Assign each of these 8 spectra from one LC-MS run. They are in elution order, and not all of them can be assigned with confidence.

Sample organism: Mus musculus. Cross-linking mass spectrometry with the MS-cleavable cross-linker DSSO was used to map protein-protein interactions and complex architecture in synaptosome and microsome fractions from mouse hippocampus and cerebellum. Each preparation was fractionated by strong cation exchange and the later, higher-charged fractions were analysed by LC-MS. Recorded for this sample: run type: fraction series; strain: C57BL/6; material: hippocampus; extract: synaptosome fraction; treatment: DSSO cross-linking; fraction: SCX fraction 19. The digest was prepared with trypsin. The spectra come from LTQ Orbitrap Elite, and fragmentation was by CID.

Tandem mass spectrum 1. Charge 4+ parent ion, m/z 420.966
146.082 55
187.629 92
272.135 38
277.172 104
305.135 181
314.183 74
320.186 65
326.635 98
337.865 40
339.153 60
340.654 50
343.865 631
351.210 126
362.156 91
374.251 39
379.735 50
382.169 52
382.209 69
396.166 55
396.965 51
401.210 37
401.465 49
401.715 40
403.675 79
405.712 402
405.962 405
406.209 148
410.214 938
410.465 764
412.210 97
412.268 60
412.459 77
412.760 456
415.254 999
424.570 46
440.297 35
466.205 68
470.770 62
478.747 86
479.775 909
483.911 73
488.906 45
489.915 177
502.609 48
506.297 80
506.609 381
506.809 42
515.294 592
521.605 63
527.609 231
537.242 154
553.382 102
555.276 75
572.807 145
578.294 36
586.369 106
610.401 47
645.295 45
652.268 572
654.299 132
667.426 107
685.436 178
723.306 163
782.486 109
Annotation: 187.629: y3^2 | 277.172: y7^3 | 320.186: y8^3 | 326.635: b6^2 | 343.865: y9^3 | 362.156: b7^2 | 374.251: y3 | 379.735: y6^2 | 382.209: y10^3 | 415.254: y7^2 | 466.205: b4 | 470.770: y8-18^2 | 479.775: y8^2 | 489.915: y13^3 | 515.294: y9^2 | 527.609: y14^3 | 537.242: b5 | 572.807: y10^2 | 645.295: b12-18^2 | 652.268: b6 | 654.299: b12^2 | 723.306: b7
Ranking:
* (+43.01)-GIHDADAEARVEARK - uncertain
Precursor neutral mass: 1679.835 Da

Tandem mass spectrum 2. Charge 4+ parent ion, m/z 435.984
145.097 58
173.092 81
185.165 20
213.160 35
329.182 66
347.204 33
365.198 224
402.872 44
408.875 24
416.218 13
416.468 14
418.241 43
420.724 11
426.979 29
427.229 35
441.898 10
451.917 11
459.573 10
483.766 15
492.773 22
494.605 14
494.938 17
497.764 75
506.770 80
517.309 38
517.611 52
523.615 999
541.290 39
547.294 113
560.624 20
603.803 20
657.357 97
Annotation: 145.097: a2 | 173.092: b2 | 347.204: y3 | 365.198: y7^2 | 408.875: b11^3 | 418.241: y4 | 441.898: b12^3 | 451.917: y12^3 | 494.605: y13^3 | 494.938: y13^3 iso1 | 497.764: b9-18^2 | 506.770: b9^2 | 517.309: y5 | 523.615: y14^3 | 547.294: y15^3 | 603.803: b11-18^2
Ranking:
* TASQAFLRHPDVAATR - secure
Modifications: none | Precursor neutral mass: 1739.907 Da | Specificity: one end was not made by the enzyme

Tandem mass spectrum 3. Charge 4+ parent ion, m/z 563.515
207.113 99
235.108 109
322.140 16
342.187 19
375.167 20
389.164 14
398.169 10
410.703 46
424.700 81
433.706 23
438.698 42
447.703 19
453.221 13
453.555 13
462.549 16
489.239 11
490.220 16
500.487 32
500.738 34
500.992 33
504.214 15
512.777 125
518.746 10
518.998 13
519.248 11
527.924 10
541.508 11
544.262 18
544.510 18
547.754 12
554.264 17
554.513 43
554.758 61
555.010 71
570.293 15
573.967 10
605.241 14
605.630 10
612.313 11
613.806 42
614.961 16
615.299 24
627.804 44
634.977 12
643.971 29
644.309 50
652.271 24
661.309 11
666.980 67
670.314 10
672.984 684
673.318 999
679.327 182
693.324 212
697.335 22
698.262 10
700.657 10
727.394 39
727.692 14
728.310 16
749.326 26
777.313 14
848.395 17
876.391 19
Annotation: none made
Ranking: unidentified
Precursor neutral mass: 2250.031 Da

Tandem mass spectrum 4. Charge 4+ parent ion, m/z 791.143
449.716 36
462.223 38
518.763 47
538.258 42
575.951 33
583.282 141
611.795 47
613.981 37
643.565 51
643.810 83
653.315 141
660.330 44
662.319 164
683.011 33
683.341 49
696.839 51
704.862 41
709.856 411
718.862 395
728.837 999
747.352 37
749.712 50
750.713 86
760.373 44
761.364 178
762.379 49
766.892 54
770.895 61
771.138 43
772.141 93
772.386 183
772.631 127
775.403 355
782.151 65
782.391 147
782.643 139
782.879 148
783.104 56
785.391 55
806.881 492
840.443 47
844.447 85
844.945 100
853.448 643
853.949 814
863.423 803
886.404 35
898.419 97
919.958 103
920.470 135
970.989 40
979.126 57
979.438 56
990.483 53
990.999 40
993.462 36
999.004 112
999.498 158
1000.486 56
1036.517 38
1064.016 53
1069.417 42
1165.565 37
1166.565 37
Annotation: 449.716: y8^2 | 462.223: b8^2 | 518.763: b9^2 | 538.258: y14^3 | 575.951: y15^3 | 583.282: b10^2 | 611.795: b11^2 | 653.315: b12-18^2 | 662.319: b12^2 | 696.839: y13-64^2 | 709.856: b13-18^2 | 718.862: b13^2 | 728.837: y13^2 | 760.373: b7 | 775.403: b14^2 | 806.881: y14^2 | 844.447: b15-18^2 | 844.945: b15-18^2 iso1 | 853.448: b15^2 | 853.949: b15^2 iso1 | 863.423: y15^2 | 898.419: y8 | 919.958: y16^2 | 990.483: y18-17^2 | 999.004: y18^2 | 999.498: y18^2 iso1 | 1036.517: b9 | 1165.565: b10 | 1166.565: b10 iso1
Ranking:
* ALSDHHVYLEGTLLK(+27.99)PNM(+15.99)VTPGHAC(+57.02)TQK - uncertain
Precursor neutral mass: 3160.543 Da

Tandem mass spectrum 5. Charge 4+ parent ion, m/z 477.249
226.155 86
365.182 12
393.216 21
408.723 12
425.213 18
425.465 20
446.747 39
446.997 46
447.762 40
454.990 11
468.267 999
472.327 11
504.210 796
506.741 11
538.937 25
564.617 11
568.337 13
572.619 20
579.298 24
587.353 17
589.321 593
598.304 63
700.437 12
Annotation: 226.155: int(PK) | 365.182: b6^2 | 393.216: y11^3 | 447.762: y8^2 | 468.267: y13^3 | 472.327: y4 | 504.210: b4 | 506.741: b9^2 | 579.298: y15^3 | 587.353: y5 | 589.321: y11^2 | 598.304: y16^3 | 700.437: y6
Ranking:
* LGW(+31.99)DPKPGEGHLDALLR - favoured
Precursor neutral mass: 1904.967 Da

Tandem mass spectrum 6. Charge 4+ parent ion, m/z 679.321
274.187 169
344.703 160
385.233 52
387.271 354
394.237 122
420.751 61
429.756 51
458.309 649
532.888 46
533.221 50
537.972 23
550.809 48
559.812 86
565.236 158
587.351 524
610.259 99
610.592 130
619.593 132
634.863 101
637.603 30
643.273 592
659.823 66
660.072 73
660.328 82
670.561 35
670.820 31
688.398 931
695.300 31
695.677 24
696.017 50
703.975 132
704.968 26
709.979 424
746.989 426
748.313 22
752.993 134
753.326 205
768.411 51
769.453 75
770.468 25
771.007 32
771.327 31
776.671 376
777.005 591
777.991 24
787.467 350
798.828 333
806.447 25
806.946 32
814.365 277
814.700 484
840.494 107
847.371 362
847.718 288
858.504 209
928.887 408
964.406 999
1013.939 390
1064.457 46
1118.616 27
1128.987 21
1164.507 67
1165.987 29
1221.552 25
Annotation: 274.187: y2 | 344.703: y6^2 | 385.233: y7-18^2 | 387.271: y3 | 394.237: y7^2 | 420.751: y8-18^2 | 429.756: y8^2 | 458.309: y4 | 532.888: b13^3 | 533.221: b13^3 iso1 | 550.809: y10-18^2 | 559.812: y10^2 | 565.236: b14^3 | 587.351: y5 | 619.593: b15^3 | 643.273: b16^3 | 688.398: y6 | 709.979: b18^3 | 752.993: b19^3 | 753.326: b19^3 iso1 | 769.453: y7-18 | 776.671: b20^3 | 777.005: b20^3 iso1 | 787.467: y7 | 798.828: b13^2 | 814.365: b21^3 | 814.700: b21^3 iso1 | 840.494: y8-18 | 858.504: y8 | 928.887: b15^2 | 964.406: b16^2 | 1013.939: b17^2 | 1064.457: b18^2 | 1118.616: y10 | 1128.987: b19^2 | 1164.507: b20^2
Ranking:
* GYFEDRRPS(+27.99)ANC(+57.02)DPYAVTEAIVR - outside chance
* (+27.99)-GYFEDRRPSANC(+57.02)DPYAVTEAIVR - outside chance
These differ only in where the modification sits.
Precursor neutral mass: 2713.255 Da

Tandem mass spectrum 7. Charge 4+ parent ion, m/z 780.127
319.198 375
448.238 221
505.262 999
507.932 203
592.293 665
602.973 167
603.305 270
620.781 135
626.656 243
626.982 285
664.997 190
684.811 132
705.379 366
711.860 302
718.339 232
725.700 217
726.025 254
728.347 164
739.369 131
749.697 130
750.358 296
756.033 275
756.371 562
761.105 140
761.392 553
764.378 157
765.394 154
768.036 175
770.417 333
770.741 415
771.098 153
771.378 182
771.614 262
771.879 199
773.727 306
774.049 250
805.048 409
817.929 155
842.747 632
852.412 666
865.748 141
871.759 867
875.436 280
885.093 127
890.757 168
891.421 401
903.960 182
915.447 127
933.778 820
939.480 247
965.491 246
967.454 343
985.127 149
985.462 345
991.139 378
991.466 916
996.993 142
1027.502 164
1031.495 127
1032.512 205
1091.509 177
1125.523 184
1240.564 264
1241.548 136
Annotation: 319.198: y3 | 448.238: y4 | 505.262: y5 | 507.932: b15^3 | 592.293: y6 | 602.973: b18^3 | 603.305: b18^3 iso1 | 620.781: y11^2 | 626.656: b19^3 | 664.997: b20^3 | 684.811: y13^2 | 705.379: y7 | 711.860: b14^2 | 718.339: b21^3 | 756.033: b22^3 | 756.371: b22^3 iso1 | 761.392: b15^2 | 805.048: b23^3 | 817.929: b16^2 | 842.747: b24^3 | 852.412: y8 | 871.759: b25^3 | 875.436: b17^2 | 890.757: b26^3 | 903.960: b18^2 | 933.778: b27^3 | 939.480: b19^2 | 965.491: y9 | 967.454: b28^3 | 991.139: b29^3 | 991.466: b29^3 iso1 | 996.993: b20^2 | 1125.523: y10 | 1240.564: y11
Ranking:
* PRPTRAEGSDVANAVLDGADC(+57.02)IM(+15.99)LSGETAK - secure
Modifications: carbamidomethylation on C21 and oxidation on M23 | Precursor neutral mass: 3116.479 Da

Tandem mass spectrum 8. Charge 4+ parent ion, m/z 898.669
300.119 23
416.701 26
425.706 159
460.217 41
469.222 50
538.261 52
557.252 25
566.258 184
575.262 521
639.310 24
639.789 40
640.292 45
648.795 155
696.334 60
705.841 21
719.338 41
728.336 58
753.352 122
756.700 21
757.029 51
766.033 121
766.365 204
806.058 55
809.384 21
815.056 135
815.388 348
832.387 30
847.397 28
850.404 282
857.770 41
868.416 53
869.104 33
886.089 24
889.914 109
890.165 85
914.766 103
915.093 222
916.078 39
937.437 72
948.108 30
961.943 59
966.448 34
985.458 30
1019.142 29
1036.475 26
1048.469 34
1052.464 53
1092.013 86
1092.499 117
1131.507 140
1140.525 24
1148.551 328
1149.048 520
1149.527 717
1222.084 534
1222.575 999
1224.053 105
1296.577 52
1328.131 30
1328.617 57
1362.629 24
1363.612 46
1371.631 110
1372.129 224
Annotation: 300.119: int(PDS) | 416.701: y8-18^2 | 425.706: y8^2 | 460.217: y9-18^2 | 469.222: y9^2 | 538.261: y4 | 566.258: y11-18^2 | 575.262: y11^2 | 639.310: y5 | 639.789: y12-18^2 | 640.292: y12-17^2 | 648.795: y12^2 | 696.334: y6 | 728.336: b17^3 | 753.352: y7 | 766.033: b18^3 | 766.365: b18^3 iso1 | 815.056: b19^3 | 815.388: b19^3 iso1 | 832.387: y8-18 | 847.397: b20^3 | 850.404: y8 | 914.766: b22^3 | 915.093: b22^3 iso1 | 937.437: y9 | 961.943: b15^2 | 1052.464: y10 | 1092.013: b17^2 | 1131.507: y11-18 | 1148.551: b18^2 | 1149.048: b18^2 iso1 | 1149.527: y11 | 1222.084: b19^2 | 1296.577: y12 | 1328.131: b21^2 | 1362.629: b22-18^2 | 1371.631: b22^2 | 1372.129: b22^2 iso1
Ranking:
* LREAEEEFWQNQHPQPYIFPDSPGGTSFER - probable
Modifications: none | Precursor neutral mass: 3590.647 Da | Specificity: one end was not made by the enzyme